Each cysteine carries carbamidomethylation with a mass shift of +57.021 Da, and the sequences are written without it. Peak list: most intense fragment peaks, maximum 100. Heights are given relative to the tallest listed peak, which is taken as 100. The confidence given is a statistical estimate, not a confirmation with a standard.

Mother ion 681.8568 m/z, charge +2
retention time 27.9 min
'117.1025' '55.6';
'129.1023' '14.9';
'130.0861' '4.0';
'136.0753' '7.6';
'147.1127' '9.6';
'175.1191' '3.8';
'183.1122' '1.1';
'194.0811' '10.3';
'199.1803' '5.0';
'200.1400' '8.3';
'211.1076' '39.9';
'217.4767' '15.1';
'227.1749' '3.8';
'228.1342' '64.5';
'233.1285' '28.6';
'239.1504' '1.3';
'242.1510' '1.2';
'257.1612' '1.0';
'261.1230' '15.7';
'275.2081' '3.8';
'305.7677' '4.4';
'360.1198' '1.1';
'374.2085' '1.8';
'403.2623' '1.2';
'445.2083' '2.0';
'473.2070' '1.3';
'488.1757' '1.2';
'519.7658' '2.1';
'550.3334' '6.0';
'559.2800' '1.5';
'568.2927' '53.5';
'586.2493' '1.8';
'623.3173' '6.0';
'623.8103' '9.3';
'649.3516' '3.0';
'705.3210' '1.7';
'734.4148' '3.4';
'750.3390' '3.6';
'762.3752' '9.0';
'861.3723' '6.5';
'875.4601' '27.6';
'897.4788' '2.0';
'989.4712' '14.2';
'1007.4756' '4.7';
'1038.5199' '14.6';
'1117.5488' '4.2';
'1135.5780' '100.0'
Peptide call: VQPYLD[Dehydrated]DFQKK - 45%; or VQPYLDD[Dehydrated]FQKK - 45%
Source protein: Apolipoprotein A-I (APOA1, P02647)
Taxon: Homo sapiens
Observed mass: 1361.699 Da
Assignments (best match): 129.1023 [y(1)-H2O]; 130.0861 [y(1)-NH3]; 136.0753 [imm Y]; 147.1127 [y(1)]; 200.1400 [a(2)]; 211.1076 [b(2)-NH3]; 228.1342 [b(2)]; 233.1285 [int(PY-CO)]; 257.1612 [int(QK)]; 261.1230 [int(PY)]; 275.2081 [y(2)]; 360.1198 [int(D[Dehydrated]DF)]; 374.2085 [int(PYL)]; 403.2623 [y(3)]; 488.1757 [int(D[Dehydrated]DFQ)]; 519.7658 [y(8)++]; 550.3334 [y(4)]; 568.2927 [y(9)++]; 586.2493 [int(PYLD[Dehydrated]D)]; 623.3173 [y(10)-H2O++]; 623.8103 [y(10)-NH3++]; 762.3752 [y(6)]; 875.4601 [y(7)]; 1038.5199 [y(8)]; 1135.5780 [y(9)]

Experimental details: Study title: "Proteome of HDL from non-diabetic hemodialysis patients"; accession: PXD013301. The sample was taken from Homo sapiens. Experimental condition: material: HDL from plasma; clinical group: healthy control (potential kidney donor). Cleaved with trypsin. The data come from Q Exactive.